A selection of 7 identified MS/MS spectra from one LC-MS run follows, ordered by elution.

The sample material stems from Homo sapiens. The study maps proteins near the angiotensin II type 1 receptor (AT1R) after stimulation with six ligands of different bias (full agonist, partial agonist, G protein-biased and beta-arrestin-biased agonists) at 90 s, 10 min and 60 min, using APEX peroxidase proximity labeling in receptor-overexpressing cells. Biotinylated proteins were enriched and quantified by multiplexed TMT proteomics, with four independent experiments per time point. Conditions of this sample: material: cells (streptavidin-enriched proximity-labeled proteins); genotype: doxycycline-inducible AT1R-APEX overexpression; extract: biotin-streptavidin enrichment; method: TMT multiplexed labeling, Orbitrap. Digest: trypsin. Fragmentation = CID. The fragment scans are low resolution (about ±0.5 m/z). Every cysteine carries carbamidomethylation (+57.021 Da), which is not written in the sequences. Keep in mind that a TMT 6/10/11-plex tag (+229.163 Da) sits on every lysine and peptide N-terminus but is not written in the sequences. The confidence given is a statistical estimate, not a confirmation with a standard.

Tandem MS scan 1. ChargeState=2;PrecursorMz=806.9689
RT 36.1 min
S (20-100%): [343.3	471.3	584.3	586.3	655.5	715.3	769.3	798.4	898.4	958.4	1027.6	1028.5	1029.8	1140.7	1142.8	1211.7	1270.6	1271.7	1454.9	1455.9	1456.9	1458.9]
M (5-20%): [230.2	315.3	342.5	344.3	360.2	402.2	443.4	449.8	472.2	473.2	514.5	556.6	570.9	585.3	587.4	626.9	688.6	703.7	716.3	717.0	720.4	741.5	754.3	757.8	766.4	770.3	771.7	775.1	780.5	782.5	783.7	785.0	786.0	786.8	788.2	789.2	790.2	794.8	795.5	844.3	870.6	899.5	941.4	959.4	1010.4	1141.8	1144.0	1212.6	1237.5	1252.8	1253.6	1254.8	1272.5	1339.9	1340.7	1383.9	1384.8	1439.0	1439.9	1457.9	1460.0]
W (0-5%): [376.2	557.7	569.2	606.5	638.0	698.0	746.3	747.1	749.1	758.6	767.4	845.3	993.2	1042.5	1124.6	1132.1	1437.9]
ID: LQLANEEIAQVR
Confidence: 90%
Mass error: +5.3 ppm; Cleavages seen: 10 of 11; Protein match: Transforming acidic coiled-coil-containing protein 3 (TACC3, Q9Y6A5); Taxon: Homo sapiens
Assignments: 402.2 -> y3+, 473.2 -> y4+, 586.3 -> y5+, 715.3 -> y6+, 844.3 -> y7+, 958.4 -> y8+, 1142.8 -> y10+, 1270.6 -> y11+, 343.3 -> b1+, 471.3 -> b2+, 584.3 -> b3+, 655.5 -> b4+, 769.3 -> b5+, 898.4 -> b6+, 1027.6 -> b7+, 1140.7 -> b8+, 1211.7 -> b9+, 1339.9 -> b10+, 569.2 -> y5-NH3+, 941.4 -> y8-NH3+, 1124.6 -> y10-H2O+, 1253.6 -> y11-NH3+, 1010.4 -> b7-NH3+, 315.3 -> a1+, 443.4 -> a2+, 741.5 -> a5+, 870.6 -> a6+, 798.4 -> precursor-H2O++, 472.2 -> b2+ isotope, 585.3 -> b3+ isotope, 587.4 -> y5+ isotope, 716.3 -> y6+ isotope, 770.3 -> b5+ isotope, 845.3 -> y7+ isotope, 899.5 -> b6+ isotope, 959.4 -> y8+ isotope, 1028.5 -> b7+ isotope, 1141.8 -> b8+ isotope, 1144.0 -> y10+ isotope, 1212.6 -> b9+ isotope, 1254.8 -> y11-NH3+ isotope, 1271.7 -> y11+ isotope, 1340.7 -> b10+ isotope

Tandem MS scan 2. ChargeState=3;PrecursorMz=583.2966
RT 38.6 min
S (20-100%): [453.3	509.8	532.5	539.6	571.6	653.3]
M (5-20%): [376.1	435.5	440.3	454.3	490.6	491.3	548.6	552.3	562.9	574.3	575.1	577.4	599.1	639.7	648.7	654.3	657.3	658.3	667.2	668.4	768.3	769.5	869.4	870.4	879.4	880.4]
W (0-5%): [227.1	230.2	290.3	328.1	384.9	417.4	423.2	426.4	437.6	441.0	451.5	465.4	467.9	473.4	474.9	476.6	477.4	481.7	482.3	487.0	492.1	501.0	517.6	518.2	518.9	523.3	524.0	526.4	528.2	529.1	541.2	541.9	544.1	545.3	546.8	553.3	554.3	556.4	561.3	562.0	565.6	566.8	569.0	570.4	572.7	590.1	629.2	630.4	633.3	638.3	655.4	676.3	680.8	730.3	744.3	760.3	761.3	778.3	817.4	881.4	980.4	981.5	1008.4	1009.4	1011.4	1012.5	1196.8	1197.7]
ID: IFYPETTDVYDR
Confidence: 99%
Mass error: +0.7 ppm; Cleavages seen: 6 of 11; Protein match: Ras GTPase-activating-like protein IQGAP2 (IQGAP2, Q13576); Taxon: Homo sapiens
Assignments: 453.3 -> y3+, 227.1 -> y3++, 552.3 -> y4+, 667.2 -> y5+, 768.3 -> y6+, 384.9 -> y6++, 869.4 -> y7+, 435.5 -> y7++, 548.6 -> y9++, 653.3 -> b3+, 879.4 -> b5+, 599.1 -> b8++, 648.7 -> b9++, 481.7 -> b6-H2O++, 532.5 -> b7-H2O++, 490.6 -> b6++ or y8-H2O++, 577.4 -> precursor-H2O+++, 454.3 -> y3+ isotope, 553.3 -> y4+ isotope, 654.3 -> b3+ isotope, 668.4 -> y5+ isotope, 769.5 -> y6+ isotope

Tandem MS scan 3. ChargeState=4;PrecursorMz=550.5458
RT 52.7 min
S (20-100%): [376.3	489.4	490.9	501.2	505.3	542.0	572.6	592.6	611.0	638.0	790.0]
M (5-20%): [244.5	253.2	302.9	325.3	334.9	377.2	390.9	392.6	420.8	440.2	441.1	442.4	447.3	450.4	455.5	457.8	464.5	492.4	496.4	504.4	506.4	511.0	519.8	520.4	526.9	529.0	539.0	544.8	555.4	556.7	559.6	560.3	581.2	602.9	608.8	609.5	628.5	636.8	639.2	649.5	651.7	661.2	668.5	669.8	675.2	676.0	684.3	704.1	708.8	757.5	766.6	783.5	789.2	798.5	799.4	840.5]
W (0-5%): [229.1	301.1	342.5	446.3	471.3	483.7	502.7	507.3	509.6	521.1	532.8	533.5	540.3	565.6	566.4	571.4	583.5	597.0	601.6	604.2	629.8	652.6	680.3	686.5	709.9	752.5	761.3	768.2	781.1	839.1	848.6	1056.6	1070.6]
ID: VILLDGSEYTCDVEK
Confidence: 99%
Mass error: -0.2 ppm; Cleavages seen: 12 of 14; Protein match: Band 4.1-like protein 3 (EPB41L3, Q9Y2J2); Taxon: Homo sapiens
Assignments: 376.3 -> y1+, 505.3 -> y2+, 490.9 -> y6++, 572.6 -> y7++, 636.8 -> y8++, 766.6 -> y11++, 442.4 -> b2+, 555.4 -> b3+, 668.5 -> b4+, 783.5 -> b5+, 840.5 -> b6+, 464.5 -> b7++, 1056.6 -> b8+, 529.0 -> b8++, 661.2 -> b10++, 798.5 -> b12++, 757.5 -> y11-H2O++, 455.5 -> b7-H2O++, 519.8 -> b8-H2O++, 377.2 -> y1+ isotope, 506.4 -> y2+ isotope

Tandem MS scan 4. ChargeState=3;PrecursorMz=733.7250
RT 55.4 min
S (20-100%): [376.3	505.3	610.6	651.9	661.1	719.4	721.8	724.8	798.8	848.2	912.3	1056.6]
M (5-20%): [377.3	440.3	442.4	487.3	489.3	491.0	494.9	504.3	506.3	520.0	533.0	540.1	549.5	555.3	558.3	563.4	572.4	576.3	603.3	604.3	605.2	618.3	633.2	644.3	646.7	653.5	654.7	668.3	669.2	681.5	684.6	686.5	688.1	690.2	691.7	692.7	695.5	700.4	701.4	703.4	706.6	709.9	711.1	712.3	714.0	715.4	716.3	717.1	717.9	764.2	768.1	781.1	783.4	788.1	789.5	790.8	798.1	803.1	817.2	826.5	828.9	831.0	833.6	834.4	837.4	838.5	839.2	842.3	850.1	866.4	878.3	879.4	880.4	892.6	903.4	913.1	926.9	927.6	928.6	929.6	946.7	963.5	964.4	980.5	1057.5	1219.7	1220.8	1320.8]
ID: VILLDGSEYTCDVEK
Confidence: 99%
Mass error: -0.7 ppm; Cleavages seen: 10 of 14; Protein match: Band 4.1-like protein 3 (EPB41L3, Q9Y2J2); Taxon: Homo sapiens
Assignments: 376.3 -> y1+, 505.3 -> y2+, 604.3 -> y3+, 719.4 -> y4+, 879.4 -> y5+, 980.5 -> y6+, 572.4 -> y7++, 555.3 -> b3+, 668.3 -> b4+, 783.4 -> b5+, 1056.6 -> b8+, 1219.7 -> b9+, 610.6 -> b9++, 661.1 -> b10++, 848.2 -> b13++, 912.3 -> b14++, 487.3 -> y2-H2O+, 701.4 -> y4-H2O+, 563.4 -> y7-H2O++, 520.0 -> b8-H2O++, 651.9 -> b10-H2O++, 789.5 -> b12-H2O++, 903.4 -> b14-H2O++, 377.3 -> y1+ isotope, 506.3 -> y2+ isotope, 669.2 -> b4+ isotope, 880.4 -> y5+ isotope, 1057.5 -> b8+ isotope, 1220.8 -> b9+ isotope

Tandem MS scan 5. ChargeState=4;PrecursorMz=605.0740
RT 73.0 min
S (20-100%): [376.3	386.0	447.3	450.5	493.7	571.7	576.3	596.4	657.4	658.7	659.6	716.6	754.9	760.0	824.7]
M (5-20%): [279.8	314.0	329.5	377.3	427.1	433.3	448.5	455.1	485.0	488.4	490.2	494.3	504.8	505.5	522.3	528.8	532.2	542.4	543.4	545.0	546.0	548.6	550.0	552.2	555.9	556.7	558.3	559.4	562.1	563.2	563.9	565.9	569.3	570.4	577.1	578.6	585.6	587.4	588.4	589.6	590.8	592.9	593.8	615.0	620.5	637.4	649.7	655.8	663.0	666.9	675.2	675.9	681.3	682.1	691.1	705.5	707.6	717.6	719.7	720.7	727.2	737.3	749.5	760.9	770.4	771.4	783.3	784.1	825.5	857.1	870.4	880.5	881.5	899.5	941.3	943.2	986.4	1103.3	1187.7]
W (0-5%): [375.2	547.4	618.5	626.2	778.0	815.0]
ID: AVSAVLESDPYFGFEEAK
Confidence: 99%
Mass error: +4.2 ppm; Cleavages seen: 13 of 17; Protein match: 4'-phosphopantetheine phosphatase (PANK4, Q9NVE7); Taxon: Homo sapiens
Assignments: 376.3 -> y1+, 447.3 -> y2+, 576.3 -> y3+, 705.5 -> y4+, 528.8 -> y7++, 658.7 -> y9++, 716.6 -> y10++, 760.0 -> y11++, 824.7 -> y12++, 558.3 -> b4+, 657.4 -> b5+, 899.5 -> b7+, 450.5 -> b7++, 681.3 -> b11++, 754.9 -> b12++, 783.3 -> b13++, 857.1 -> b14++, 542.4 -> b9-H2O++, 986.4 -> b16++ or b8+, 377.3 -> y1+ isotope, 448.5 -> y2+ isotope, 559.4 -> b4+ isotope, 577.1 -> y3+ isotope

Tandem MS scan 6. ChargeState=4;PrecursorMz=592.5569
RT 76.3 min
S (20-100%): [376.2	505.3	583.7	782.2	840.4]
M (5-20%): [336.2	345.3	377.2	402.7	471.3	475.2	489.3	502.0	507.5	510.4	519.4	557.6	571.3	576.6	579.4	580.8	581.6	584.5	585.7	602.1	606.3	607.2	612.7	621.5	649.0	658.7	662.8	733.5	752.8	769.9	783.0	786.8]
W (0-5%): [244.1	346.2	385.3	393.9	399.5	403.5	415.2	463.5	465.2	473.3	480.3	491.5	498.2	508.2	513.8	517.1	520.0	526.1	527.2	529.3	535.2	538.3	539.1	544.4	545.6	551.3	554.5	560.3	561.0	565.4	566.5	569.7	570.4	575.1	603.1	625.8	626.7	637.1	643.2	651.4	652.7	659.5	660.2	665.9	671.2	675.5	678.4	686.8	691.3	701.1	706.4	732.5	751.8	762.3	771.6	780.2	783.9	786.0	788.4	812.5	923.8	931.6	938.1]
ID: EFTMAEIEHFVDPSEK
Confidence: 85%
Mass error: +4.9 ppm; Cleavages seen: 5 of 15; Protein match: Glycine--tRNA ligase (GARS1, P41250); Taxon: Homo sapiens
Assignments: 376.2 -> y1+, 505.3 -> y2+, 345.3 -> y4++, 658.7 -> y9++, 782.2 -> b11++, 840.4 -> b12++, 579.4 -> a3+, 377.2 -> y1+ isotope

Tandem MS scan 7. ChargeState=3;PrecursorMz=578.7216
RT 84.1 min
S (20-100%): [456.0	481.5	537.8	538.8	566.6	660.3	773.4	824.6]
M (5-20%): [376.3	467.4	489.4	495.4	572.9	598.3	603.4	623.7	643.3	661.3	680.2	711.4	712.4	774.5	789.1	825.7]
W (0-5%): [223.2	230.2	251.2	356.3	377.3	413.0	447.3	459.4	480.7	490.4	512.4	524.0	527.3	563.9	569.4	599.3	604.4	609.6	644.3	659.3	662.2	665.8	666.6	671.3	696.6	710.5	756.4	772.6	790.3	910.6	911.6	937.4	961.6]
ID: ILAAILHLGNLK
Confidence: 90%
Mass error: +5.6 ppm; Cleavages seen: 9 of 11; Protein match: Unconventional myosin-Id (MYO1D, O94832); Taxon: Homo sapiens
Assignments: 376.3 -> y1+, 489.4 -> y2+, 603.4 -> y3+, 660.3 -> y4+, 773.4 -> y5+, 910.6 -> y6+, 456.0 -> y6++, 512.4 -> y7++, 696.6 -> y11++, 598.3 -> b4+, 711.4 -> b5+, 824.6 -> b6+, 413.0 -> b6++, 961.6 -> b7+, 481.5 -> b7++, 537.8 -> b8++, 566.6 -> b9++, 623.7 -> b10++, 680.2 -> b11++, 643.3 -> y4-NH3+, 756.4 -> y5-NH3+, 572.9 -> precursor-H2O+++, 377.3 -> y1+ isotope, 490.4 -> y2+ isotope, 599.3 -> b4+ isotope, 604.4 -> y3+ isotope, 644.3 -> y4-NH3+ isotope, 661.3 -> y4+ isotope, 712.4 -> b5+ isotope, 774.5 -> y5+ isotope, 825.7 -> b6+ isotope, 911.6 -> y6+ isotope